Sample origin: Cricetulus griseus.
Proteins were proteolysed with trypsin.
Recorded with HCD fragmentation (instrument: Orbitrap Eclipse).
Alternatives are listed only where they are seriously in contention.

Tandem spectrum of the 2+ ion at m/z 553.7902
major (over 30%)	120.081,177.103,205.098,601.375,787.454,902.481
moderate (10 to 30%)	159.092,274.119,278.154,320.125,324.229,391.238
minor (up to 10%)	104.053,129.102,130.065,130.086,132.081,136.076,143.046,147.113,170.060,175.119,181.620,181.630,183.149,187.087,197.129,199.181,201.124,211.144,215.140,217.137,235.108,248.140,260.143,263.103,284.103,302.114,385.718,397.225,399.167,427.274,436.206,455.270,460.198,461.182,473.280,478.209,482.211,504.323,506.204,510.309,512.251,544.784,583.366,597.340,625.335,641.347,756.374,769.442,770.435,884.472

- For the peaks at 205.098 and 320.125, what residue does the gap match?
  Difference 115.027, in line with aspartate (D) (residue mass 115.027).

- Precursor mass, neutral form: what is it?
  Multiplying (m/z − 1.00728) by 2 gives a neutral mass of 1105.566 Da.

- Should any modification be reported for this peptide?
  No, nothing to report.

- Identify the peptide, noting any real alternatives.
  {"GFDWPLLMK": 0.99}

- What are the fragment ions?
  104.053	Imm-M
120.081	Imm-F
129.102	y1-H2O
130.086	y1-NH3
147.113	y1
159.092	Imm-W
177.103	a2
183.149	PL-CO internal
187.087	b2-H2O
205.098	b2
211.144	PL internal
235.108	FD-CO internal
260.143	y2-H2O
263.103	FD internal
278.154	y2
302.114	b3-H2O
320.125	b3
324.229	PLL internal
385.718	y6-NH3²⁺
391.238	y3
397.225	WPL internal
399.167	DWP internal
455.270	PLLM internal
478.209	a4
504.323	y4
506.204	b4
510.309	WPLL internal
512.251	DWPL internal
544.784	p-H2O²⁺
601.375	y5
770.435	y6-NH3
787.454	y6
884.472	y7-H2O
902.481	y7

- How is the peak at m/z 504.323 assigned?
  The m/z 504.323 peak is y4, meaning the last 4 residues (LLMK), charge 1+.